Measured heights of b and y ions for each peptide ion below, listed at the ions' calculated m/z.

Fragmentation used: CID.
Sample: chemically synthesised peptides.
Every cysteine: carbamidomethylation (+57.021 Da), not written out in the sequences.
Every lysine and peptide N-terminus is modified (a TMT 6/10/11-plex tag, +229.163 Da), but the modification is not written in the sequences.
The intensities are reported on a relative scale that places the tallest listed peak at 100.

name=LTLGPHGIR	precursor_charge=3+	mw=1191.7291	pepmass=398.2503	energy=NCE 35
peak 175.119 10 [y1]
peak 241.645 34 [y4(2+)]
peak 288.203 5 [y2]
peak 290.172 44 [y5(2+)]
peak 318.682 42 [y6(2+)]
peak 343.254 6 [b1]
peak 345.224 88 [y3]
peak 375.224 11 [y7(2+)]
peak 424.763 29 [b6(2+)]
peak 425.748 17 [y8(2+)]
peak 444.302 41 [b2]
peak 453.274 24 [b7(2+)]
peak 482.283 60 [y4]
peak 509.816 8 [b8(2+)]
peak 557.386 25 [b3]
peak 579.336 19 [y5]
peak 614.407 100 [b4]
peak 636.358 17 [y6]
peak 711.460 5 [b5]
peak 749.442 2 [y7]
peak 850.489 2 [y8]

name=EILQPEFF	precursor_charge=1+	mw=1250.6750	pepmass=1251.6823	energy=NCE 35
peak 359.213 5 [b1]
peak 472.297 16 [b2]
peak 539.250 2 [y4]
peak 585.381 24 [b3]
peak 713.440 100 [b4]
peak 810.492 1 [b5]
peak 939.535 18 [b6]
peak 1086.603 32 [b7]

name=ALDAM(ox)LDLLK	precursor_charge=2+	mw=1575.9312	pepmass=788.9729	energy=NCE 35
peak 301.207 11 [b1]
peak 376.276 25 [y1]
peak 414.291 10 [b2]
peak 415.781 2 [y5(2+)]
peak 489.360 12 [y2]
peak 529.318 100 [b3]
peak 600.355 10 [b4]
peak 602.444 73 [y3]
peak 717.471 11 [y4]
peak 747.391 10 [b5]
peak 830.555 8 [y5]
peak 860.475 6 [b6]
peak 975.502 39 [b7]
peak 977.590 8 [y6]
peak 1048.627 47 [y7]
peak 1088.586 7 [b8]
peak 1163.654 10 [y8]
peak 1201.670 13 [b9]
peak 1276.738 5 [y9]

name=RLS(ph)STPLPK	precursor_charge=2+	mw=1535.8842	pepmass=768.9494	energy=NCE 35
peak 376.276 14 [y1]
peak 377.197 3 [b4(2+)]
peak 386.271 12 [b1]
peak 473.328 100 [y2]
peak 499.355 9 [b2]
peak 532.789 2 [b7(2+)]
peak 581.315 5 [b8(2+)]
peak 586.413 6 [y3]
peak 666.354 5 [b3]
peak 683.465 96 [y4]
peak 753.386 15 [b4]
peak 784.513 20 [y5]
peak 854.433 16 [b5]
peak 871.545 36 [y6]
peak 951.486 3 [b6]
peak 1038.543 6 [y7]
peak 1064.570 47 [b7]
peak 1151.627 5 [y8]
peak 1161.623 4 [b8]

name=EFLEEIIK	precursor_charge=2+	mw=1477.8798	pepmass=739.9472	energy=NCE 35
peak 359.213 47 [b1]
peak 376.276 100 [y1]
peak 487.310 7 [y6(2+)]
peak 489.360 66 [y2]
peak 506.281 39 [b2]
peak 560.844 25 [y7(2+)]
peak 602.444 44 [y3]
peak 619.365 49 [b3]
peak 748.408 32 [b4]
peak 860.529 42 [y5]
peak 877.450 51 [b5]
peak 973.613 23 [y6]
peak 990.535 43 [b6]
peak 1103.619 45 [b7]
peak 1120.682 31 [y7]